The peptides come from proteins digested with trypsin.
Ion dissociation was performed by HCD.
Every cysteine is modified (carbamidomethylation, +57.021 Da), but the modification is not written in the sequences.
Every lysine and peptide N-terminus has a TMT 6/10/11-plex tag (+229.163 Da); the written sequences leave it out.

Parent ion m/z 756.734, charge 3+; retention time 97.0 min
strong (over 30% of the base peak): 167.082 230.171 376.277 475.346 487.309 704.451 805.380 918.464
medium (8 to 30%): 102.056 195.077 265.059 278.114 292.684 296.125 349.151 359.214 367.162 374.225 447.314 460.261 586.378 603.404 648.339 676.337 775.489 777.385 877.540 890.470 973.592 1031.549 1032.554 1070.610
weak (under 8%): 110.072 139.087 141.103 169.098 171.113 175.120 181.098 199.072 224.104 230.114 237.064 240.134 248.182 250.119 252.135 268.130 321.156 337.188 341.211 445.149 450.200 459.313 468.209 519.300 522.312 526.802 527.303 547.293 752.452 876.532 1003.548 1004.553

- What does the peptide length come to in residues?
  16 residues long.

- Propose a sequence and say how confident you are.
  ETSEELLPS[Phospho]PTATQVK (confident, 99%)

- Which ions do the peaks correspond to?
  - 102.056: immonium E
- 230.114: internal TQ
- 230.171: whole tag
- 237.064: internal PS[Phospho]-CO
- 265.059: internal PS[Phospho]
- 359.214: b1
- 376.277: y1
- 460.261: b2
- 475.346: y2
- 519.300: a3
- 547.293: b3
- 586.378: y3-NH3
- 603.404: y3
- 648.339: a4
- 676.337: b4
- 704.451: y4
- 775.489: y5
- 777.385: a5
- 805.380: b5
- 876.532: y6
- 890.470: a6
- 918.464: b6
- 973.592: y7
- 1003.548: a7
- 1004.553: a7 13C
- 1031.549: b7
- 1032.554: b7 13C

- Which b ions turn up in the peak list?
  b1, b2, b3, b4, b5, b6 and b7.

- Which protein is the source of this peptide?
  NADH dehydrogenase [ubiquinone] 1 alpha subcomplex assembly factor 2 (Ndufaf2, Q59J78), residues 114 to 129.

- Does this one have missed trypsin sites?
  The peptide contains none.

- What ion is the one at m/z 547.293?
  Identity of m/z 547.293: b3 - the first 3 residues (ETS), charge 1+.